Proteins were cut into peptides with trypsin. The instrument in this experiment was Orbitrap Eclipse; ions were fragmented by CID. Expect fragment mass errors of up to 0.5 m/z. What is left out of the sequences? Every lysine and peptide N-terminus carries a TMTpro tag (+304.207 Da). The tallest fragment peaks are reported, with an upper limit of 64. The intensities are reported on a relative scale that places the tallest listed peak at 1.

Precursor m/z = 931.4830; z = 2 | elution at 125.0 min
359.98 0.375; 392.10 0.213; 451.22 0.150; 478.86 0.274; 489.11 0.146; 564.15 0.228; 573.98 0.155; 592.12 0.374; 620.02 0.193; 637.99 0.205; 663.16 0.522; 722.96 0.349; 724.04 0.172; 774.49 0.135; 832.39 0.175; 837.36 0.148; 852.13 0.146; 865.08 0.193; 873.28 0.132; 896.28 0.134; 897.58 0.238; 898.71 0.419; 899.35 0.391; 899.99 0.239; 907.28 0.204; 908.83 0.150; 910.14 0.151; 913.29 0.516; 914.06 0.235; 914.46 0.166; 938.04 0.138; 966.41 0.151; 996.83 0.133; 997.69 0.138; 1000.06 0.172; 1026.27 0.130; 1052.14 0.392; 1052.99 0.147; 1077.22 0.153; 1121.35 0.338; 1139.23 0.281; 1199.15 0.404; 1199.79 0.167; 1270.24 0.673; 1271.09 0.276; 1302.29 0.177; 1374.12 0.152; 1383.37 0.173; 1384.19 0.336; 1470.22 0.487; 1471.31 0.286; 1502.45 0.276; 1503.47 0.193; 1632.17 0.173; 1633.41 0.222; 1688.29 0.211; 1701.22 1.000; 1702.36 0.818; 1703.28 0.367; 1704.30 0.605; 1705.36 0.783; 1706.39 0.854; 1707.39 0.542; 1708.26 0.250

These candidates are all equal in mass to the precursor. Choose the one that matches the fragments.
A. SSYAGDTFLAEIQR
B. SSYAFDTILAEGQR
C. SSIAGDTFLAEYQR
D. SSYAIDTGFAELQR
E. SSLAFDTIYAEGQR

E; SSLAFDTIYAEGQR.

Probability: 99%
Peaks accounted for: 359.98 (y3 +GQR); 489.11 (y4 +E); 722.96 (y6 +YA); 1052.14 (y9 +DTI); 1199.15 (y10 +F); 1270.24 (y11 +A); 1383.37 (y12 +L); 392.10 (b1 +S); 478.86 (b2 +S); 592.12 (b3 +L); 663.16 (b4 +A); 1026.27 (b7 +FDT); 1139.23 (b8 +I); 1302.29 (b9 +Y); 1502.45 (b11 +AE); 573.98 (b3-H2O); 907.28 (b6-H2O); 1121.35 (b8-H2O); 564.15 (a3); 724.04 (y6+i); 1052.99 (y9+i); 1271.09 (y11+i); 1503.47 (b11+i)